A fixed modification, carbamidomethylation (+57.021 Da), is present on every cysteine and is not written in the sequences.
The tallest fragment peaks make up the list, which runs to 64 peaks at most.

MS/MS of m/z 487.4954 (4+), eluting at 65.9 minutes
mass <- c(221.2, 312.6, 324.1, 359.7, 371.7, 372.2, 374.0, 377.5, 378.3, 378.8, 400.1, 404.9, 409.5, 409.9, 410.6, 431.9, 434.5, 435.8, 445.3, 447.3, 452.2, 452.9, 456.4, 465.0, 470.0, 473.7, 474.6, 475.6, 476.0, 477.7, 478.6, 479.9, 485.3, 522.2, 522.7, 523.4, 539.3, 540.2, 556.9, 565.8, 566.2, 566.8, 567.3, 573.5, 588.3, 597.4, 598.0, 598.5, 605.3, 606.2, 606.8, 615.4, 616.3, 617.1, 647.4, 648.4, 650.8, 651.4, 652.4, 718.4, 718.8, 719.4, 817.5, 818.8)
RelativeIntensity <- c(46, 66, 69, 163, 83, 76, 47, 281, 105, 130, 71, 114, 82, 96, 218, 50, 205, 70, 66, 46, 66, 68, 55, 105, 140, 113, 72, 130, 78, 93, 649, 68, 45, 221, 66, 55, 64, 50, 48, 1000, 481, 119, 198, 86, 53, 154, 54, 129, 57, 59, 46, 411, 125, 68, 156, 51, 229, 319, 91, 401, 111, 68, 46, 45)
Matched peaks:
647.4,y5
718.4,y6
378.8,y9^3
478.6,y12^3
573.5,y14^3
615.4,b10^2
650.8,b11^2
434.5,b11^3
648.4,y5 iso1
Suggested sequence: QTREEVAMQRAELEEK
Conf.: 0.90
Intensity explained: 26%
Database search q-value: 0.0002
Protein match: Murein hydrolase activator EnvC (envC, P37690)
Species: Escherichia coli
Observed mass: 1945.952 Da

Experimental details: The sample was obtained from Escherichia coli. Conditions of this sample: material: cells. The enzyme used for digestion was trypsin. The mass spectrometer was LTQ Orbitrap Elite. Fragment tolerance: 0.5 m/z.